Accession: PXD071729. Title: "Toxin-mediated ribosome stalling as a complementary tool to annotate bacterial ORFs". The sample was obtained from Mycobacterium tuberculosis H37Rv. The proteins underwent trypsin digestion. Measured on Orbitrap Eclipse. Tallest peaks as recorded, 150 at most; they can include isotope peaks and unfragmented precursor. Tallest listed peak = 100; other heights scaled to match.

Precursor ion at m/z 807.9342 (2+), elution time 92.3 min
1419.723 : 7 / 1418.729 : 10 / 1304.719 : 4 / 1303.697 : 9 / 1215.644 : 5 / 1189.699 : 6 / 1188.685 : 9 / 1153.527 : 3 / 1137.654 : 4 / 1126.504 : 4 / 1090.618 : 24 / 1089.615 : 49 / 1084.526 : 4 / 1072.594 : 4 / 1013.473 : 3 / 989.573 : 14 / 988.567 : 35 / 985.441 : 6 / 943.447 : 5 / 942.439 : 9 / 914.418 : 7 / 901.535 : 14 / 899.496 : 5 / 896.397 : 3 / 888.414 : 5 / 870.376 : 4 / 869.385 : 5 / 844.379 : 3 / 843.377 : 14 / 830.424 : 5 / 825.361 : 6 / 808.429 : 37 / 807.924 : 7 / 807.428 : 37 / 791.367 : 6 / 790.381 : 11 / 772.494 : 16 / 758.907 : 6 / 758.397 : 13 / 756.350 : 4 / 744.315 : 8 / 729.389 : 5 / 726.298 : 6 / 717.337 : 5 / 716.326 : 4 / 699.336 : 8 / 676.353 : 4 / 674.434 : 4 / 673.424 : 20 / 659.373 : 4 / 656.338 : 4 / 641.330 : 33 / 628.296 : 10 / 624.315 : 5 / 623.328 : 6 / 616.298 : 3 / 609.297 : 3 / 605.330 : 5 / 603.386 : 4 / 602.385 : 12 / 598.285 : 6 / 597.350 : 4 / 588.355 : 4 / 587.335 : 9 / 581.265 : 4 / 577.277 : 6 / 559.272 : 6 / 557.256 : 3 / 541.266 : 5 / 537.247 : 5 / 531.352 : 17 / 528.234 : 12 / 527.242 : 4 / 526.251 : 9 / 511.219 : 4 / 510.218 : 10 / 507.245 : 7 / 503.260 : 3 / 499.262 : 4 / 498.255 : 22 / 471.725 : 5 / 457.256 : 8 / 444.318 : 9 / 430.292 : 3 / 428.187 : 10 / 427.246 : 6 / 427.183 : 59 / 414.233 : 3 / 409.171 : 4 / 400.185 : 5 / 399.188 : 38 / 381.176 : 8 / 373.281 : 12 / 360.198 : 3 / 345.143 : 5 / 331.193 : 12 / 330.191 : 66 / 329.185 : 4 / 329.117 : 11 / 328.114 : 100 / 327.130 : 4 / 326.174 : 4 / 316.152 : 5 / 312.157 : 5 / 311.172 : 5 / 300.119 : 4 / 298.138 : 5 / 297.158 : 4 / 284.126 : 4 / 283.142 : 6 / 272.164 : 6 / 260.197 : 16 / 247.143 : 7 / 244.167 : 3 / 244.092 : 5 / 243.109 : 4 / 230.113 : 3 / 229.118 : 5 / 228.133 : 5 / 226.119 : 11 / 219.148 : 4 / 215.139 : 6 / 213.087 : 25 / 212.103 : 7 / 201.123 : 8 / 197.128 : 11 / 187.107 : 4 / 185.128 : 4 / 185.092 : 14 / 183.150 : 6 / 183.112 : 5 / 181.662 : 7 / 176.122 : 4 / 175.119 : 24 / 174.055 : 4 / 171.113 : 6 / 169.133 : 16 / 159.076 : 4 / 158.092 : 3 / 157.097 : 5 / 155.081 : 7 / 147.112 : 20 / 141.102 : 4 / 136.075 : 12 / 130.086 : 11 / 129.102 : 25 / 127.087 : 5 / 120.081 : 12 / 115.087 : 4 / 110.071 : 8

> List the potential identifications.
1. VPDDVTSEVAASALLK	0.99

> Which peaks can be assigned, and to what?
129.102 (y1-H2O+) | 130.086 (y1-NH3+) | 147.112 (y1+) | 169.133 (a2+) | 197.128 (b2+) | 212.103 (int AAS-H2O) | 230.113 (int AAS) | 260.197 (y2+) | 298.138 (int DVT-H2O) | 312.157 (b3+) | 316.152 (int DVT) | 328.114 (int PDD) | 329.117 (int PDD 13C) | 373.281 (y3+) | 399.188 (a4+) | 409.171 (b4-H2O+) | 427.183 (b4+) | 428.187 (b4+ 13C) | 444.318 (y4+) | 498.255 (a5+) | 499.262 (a5+ 13C) | 526.251 (b5+) | 528.234 (int PDDVT) | 531.352 (y5+) | 602.385 (y6+) | 603.386 (y6+ 13C) | 673.424 (y7+) | 758.397 (y15++) | 772.494 (y8+) | 825.361 (b8-H2O+) | 843.377 (b8+) | 844.379 (b8+ 13C) | 901.535 (y9+) | 942.439 (b9+) | 943.447 (b9+ 13C) | 988.567 (y10+) | 989.573 (y10+ 13C) | 1013.473 (b10+) | 1072.594 (y11-NH3+) | 1084.526 (b11+) | 1089.615 (y11+) | 1090.618 (y11+ 13C) | 1153.527 (b12-H2O+) | 1188.685 (y12+) | 1303.697 (y13+) | 1418.729 (y14+) | 1419.723 (y14+ 13C)

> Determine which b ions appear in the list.
b2, b3, b4, b5, b8, b9, b10 and b11.

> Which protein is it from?
Probable quinone reductase Qor (NADPH:quinone reductase) (Zeta-crystallin homolog protein) (qor, O53146), residues 110 to 125.

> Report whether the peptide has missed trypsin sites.
Count: 0.

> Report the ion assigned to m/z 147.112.
m/z 147.112 represents y1+, namely the last residue (K), charge 1+.